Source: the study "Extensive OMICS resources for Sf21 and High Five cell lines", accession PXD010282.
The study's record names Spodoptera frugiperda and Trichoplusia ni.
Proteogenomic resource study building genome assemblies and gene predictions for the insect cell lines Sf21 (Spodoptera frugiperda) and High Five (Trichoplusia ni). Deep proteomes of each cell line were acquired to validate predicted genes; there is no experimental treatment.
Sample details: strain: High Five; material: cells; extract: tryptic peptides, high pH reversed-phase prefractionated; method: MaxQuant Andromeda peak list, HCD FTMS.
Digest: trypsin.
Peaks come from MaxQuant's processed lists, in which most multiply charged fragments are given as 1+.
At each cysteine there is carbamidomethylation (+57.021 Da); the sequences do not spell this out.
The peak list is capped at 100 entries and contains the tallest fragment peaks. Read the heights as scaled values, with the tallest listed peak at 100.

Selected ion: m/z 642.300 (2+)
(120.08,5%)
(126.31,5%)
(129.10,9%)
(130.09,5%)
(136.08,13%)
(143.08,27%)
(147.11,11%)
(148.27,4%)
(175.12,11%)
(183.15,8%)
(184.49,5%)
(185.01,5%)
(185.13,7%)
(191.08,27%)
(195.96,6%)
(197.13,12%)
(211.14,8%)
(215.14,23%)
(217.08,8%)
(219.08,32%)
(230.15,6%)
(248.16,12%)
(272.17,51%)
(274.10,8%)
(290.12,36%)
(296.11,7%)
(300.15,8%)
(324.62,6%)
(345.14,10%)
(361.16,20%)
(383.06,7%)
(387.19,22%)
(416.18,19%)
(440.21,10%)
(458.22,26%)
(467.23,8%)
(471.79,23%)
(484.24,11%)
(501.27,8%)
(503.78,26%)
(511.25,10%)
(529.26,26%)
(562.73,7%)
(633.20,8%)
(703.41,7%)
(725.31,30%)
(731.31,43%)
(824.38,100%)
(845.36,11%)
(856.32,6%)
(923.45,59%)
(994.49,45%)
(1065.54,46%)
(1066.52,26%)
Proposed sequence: SMAAVVEEYER (0.99)
PTMs: none; Formula: C54H86N14O20S; Explained intensity: 42%; Bonds covered: 7 of 10; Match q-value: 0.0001; Taxon: Trichoplusia ni; Order not shown by the fragments: S1-M2, Y9-E10
Peak annotations: y6 at 824.38, y7 at 923.45, y8 at 994.49, b3 at 290.12, b2 at 219.08, y5 at 725.31, a2 at 191.08, internal-AA at 143.08, b4 at 361.16, immonium Y at 136.08, y1 at 175.12, y3 at 467.23